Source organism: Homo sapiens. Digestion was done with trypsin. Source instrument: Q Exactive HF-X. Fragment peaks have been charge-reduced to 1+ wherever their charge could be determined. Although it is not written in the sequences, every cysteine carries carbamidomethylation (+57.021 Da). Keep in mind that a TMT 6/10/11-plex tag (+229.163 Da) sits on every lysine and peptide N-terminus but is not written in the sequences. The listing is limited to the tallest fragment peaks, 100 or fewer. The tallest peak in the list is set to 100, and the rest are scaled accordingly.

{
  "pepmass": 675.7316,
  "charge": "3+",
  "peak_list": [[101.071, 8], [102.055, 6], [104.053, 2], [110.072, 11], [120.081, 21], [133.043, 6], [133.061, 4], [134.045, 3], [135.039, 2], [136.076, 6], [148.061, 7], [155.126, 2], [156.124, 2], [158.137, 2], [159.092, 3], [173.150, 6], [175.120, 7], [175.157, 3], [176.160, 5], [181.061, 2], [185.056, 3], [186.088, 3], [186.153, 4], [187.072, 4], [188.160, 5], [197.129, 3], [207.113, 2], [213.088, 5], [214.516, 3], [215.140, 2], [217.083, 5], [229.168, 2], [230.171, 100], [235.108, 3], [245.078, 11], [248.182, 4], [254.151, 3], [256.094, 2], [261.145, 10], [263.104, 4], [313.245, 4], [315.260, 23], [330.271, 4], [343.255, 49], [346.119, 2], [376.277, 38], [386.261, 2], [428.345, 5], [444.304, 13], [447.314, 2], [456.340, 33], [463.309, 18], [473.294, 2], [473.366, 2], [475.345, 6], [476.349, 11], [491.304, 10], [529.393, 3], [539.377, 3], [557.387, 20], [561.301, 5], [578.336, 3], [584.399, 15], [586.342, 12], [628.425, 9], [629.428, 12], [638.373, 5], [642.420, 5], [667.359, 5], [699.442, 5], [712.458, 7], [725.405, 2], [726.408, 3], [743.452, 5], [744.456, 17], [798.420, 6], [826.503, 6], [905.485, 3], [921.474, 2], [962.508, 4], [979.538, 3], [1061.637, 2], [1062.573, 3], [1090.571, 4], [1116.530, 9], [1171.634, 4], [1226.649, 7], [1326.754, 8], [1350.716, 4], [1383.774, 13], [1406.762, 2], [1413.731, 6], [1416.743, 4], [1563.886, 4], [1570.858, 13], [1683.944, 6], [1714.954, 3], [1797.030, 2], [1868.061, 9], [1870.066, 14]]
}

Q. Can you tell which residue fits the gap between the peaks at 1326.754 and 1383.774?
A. That is a gap of 57.020, so it matches glycine (G) (residue mass 57.021).

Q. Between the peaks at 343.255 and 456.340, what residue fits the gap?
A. The gap is 113.085, which matches leucine or isoleucine (L/I), residue mass 113.084.

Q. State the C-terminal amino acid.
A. That is lysine (K).

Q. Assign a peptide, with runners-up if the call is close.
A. LIWGPYKMDSK (almost certain, 99%)

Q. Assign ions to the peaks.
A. 230.171 is whole tag, 343.255 is b1, 376.277 is y1, 456.340 is b2, 315.260 is a1, 463.309 is y2, 1383.774 is y8, 1326.754 is y7, 136.076 is Y immonium, 642.420 is b3, 428.345 is a2, 699.442 is b4, 578.336 is y3, 159.092 is W immonium, 104.053 is M immonium

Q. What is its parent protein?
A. Protein transport protein Sec31A (SEC31A, O94979), residues 72 to 82.

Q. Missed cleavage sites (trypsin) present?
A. Uncut after K7; total 1.

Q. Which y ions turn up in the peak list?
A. y1, y2, y3, y7 and y8.

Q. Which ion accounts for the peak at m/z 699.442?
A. The ion b4 accounts for m/z 699.442: the first 4 residues (LIWG), charge 1+.